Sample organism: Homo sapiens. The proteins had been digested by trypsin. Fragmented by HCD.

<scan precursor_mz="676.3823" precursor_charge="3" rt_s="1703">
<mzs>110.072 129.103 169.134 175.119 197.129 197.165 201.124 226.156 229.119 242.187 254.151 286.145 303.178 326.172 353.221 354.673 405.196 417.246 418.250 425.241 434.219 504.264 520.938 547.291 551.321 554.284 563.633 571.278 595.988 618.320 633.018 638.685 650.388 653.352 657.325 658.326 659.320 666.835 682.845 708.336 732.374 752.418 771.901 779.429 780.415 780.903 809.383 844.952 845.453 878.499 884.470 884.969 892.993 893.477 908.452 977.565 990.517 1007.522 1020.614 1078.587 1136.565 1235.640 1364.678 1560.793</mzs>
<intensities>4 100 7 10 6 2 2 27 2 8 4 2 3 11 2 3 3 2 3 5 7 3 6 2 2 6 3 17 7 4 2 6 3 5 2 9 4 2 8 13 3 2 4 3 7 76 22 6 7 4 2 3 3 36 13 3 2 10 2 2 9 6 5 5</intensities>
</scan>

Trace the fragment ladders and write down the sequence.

The neutral mass of the precursor (m/z 676.3823, 3+) is 2026.125 Da.

y series, read from the C-terminus, starting from water plus a proton (19.018):
y1 175.119: +156.101 = R
y2 303.178: +128.059 = Q
y3 434.219: +131.041 = M
y4 571.278: +137.059 = H
y5 708.336: +137.058 = H
y6 809.383: +101.047 = T
y7 908.452: +99.069 = V
y8 1007.522: +99.070 = V
y9 1136.565: +129.043 = a gap consistent with E
y10 1235.640: +99.075 = V
y11 1364.678: +129.038 = E
y13 1560.793: +196.115 = maybe P + V; order not shown
The last y ion falls 466.34 short of MH+, which corresponds to a gap, not read here

b ladder, starting at 1.007 for a proton, read from the N-terminus:
b2 242.187: +241.180 = maybe K + L/I; order not shown
b(n) 1020.614: +778.427 = a gap, not read here

The complement of y 1560.793 lies 225.16 from b 242.187: maybe K + P; order not shown

Partial sequence: {241.180}{225.16}{196.115}EV{129.043}VVTHHMQR.

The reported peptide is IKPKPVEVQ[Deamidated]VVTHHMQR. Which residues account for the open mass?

241.180 = IK (calculated 241.179)
225.16 = PK (calculated 225.148)
196.115 = PV (calculated 196.121)
129.043 = Q[Deamidated] (calculated 129.043)
The whole peptide comes to 2026.115 Da, against 2026.125 measured.

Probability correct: 99%
Fragment annotation: 110.072 [imm(H)]; 169.134 [internal PV-CO]; 175.119 [y1]; 197.129 [internal PV]; 201.124 [internal VT]; 226.156 [internal KP]; 229.119 [internal VE]; 242.187 [b2]; 286.145 [y4^2]; 303.178 [y2]; 326.172 [internal PVE]; 354.673 [y5^2]; 405.196 [y6^2]; 425.241 [internal PVEV]; 434.219 [y3]; 504.264 [y8^2]; 551.321 [internal PKPVE]; 554.284 [internal PVEVQ[Deamidated]]; 563.633 [y14^3]; 571.278 [y4]; 595.988 [y15^3]; 618.320 [y10^2]; 638.685 [y16^3]; 650.388 [internal PKPVEV]; 653.352 [internal PVEVQ[Deamidated]V]; 682.845 [y11^2]; 708.336 [y5]; 732.374 [y12^2]; 771.901 [y13-H2O^2]; 780.903 [y13^2]; 809.383 [y6]; 844.952 [y14^2]; 845.453 [y14^2 13C]; 884.470 [y15-H2O^2]; 884.969 [y15-NH3^2]; 893.477 [y15^2]; 908.452 [y7]; 1007.522 [y8]; 1020.614 [b9]; 1136.565 [y9]; 1235.640 [y10]; 1364.678 [y11]; 1560.793 [y13]